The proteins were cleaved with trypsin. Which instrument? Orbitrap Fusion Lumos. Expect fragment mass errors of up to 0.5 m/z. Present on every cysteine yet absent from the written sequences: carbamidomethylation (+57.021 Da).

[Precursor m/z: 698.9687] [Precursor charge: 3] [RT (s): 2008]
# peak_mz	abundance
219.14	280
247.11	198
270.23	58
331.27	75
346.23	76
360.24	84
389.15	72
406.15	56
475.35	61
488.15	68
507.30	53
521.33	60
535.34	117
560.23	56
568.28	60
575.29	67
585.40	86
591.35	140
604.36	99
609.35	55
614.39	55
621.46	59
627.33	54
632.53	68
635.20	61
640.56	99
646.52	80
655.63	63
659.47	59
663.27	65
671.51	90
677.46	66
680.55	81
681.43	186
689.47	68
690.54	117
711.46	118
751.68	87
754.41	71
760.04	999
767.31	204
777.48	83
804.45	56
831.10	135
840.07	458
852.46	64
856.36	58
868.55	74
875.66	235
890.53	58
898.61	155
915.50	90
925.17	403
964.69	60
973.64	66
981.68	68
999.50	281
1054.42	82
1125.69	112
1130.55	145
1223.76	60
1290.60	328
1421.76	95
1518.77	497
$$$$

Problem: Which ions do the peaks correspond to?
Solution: {"760.04": "y12++", "1518.77": "y12", "840.07": "y13++", "925.17": "y15++", "1290.60": "y10", "999.50": "y8", "219.14": "a2", "875.66": "y14++", "767.31": "y6", "247.11": "b2", "898.61": "y7", "1130.55": "y9", "831.10": "y13-H2O++", "711.46": "y11++", "604.36": "y5", "1421.76": "y11", "360.24": "y3", "777.48": "a7", "346.23": "b3", "868.55": "b14++", "475.35": "y4"}

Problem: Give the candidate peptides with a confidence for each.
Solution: FVVACPMCMTMYEDGRK, 0.99

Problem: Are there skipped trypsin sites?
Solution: Number missed: 1, directly after R16.

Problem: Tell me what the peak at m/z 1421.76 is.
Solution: Peak at m/z 1421.76, assigned y11: the last 11 residues (MCMTMYEDGRK), charge 1+.